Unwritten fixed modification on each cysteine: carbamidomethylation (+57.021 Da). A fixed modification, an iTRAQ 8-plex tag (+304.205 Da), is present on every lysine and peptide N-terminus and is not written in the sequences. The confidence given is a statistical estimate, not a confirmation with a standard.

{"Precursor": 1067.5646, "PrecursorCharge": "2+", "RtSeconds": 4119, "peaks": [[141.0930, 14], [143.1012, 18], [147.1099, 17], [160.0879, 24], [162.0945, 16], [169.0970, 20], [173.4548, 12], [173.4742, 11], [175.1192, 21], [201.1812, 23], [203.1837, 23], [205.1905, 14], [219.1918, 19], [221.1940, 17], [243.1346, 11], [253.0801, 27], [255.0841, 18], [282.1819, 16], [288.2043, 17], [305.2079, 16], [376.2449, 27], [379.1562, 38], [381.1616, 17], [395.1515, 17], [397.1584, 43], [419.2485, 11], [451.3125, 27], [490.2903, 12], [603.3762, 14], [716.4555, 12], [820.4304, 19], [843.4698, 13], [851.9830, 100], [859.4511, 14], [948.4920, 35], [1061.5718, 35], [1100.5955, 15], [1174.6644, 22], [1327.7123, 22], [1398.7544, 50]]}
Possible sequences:
1) GTLEDQIIQANPALEAF (0.50)
Observed mass: 2133.115 Da
Fragment ions: b5 at 820.4304, b6 at 948.4920, b7 at 1061.5718, b8 at 1174.6644

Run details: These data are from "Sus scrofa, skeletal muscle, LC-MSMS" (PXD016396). Sample: Sus scrofa domesticus. Digestion: trypsin. The instrument in this experiment was Orbitrap Fusion; ions were fragmented by HCD.